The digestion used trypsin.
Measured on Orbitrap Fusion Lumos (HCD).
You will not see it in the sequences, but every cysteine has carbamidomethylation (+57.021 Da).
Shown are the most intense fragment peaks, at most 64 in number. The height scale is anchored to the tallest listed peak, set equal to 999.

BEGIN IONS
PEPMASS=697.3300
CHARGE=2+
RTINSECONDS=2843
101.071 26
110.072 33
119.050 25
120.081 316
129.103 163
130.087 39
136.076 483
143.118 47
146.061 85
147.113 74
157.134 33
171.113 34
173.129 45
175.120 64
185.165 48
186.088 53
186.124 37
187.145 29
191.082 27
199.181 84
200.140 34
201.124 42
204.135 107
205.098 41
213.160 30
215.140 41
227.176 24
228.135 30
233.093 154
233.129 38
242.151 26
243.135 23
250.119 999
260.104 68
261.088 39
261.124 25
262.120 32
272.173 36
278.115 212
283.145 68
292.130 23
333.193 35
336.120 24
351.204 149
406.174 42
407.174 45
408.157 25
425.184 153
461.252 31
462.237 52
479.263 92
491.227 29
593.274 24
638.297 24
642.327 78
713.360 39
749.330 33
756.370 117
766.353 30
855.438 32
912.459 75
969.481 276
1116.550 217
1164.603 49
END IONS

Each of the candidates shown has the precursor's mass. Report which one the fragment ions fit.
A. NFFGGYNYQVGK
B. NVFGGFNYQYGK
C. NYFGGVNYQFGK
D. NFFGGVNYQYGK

Option C: NYFGGVNYQFGK. Matched b and y ions per candidate: 3 for A, 2 for B, 13 for C and 3 for D.

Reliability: 99%
Fragment annotation: 101.071 -> immonium Q, 120.081 -> immonium F, 129.103 -> y1-H2O, 130.087 -> y1-NH3, 136.076 -> immonium Y, 147.113 -> y1, 186.124 -> y2-H2O, 204.135 -> y2, 205.098 -> int FG, 250.119 -> a2, 260.104 -> b2-H2O, 261.088 -> b2-NH3, 262.120 -> int FGG, 278.115 -> b2, 292.130 -> int YQ, 333.193 -> y3-H2O, 351.204 -> y3, 406.174 -> int NYQ, 407.174 -> b3-H2O, 408.157 -> b3-NH3, 425.184 -> b3, 461.252 -> y4-H2O, 462.237 -> y4-NH3, 479.263 -> y4, 638.297 -> b6, 642.327 -> y5, 756.370 -> y6, 855.438 -> y7, 912.459 -> y8, 969.481 -> y9, 1116.550 -> y10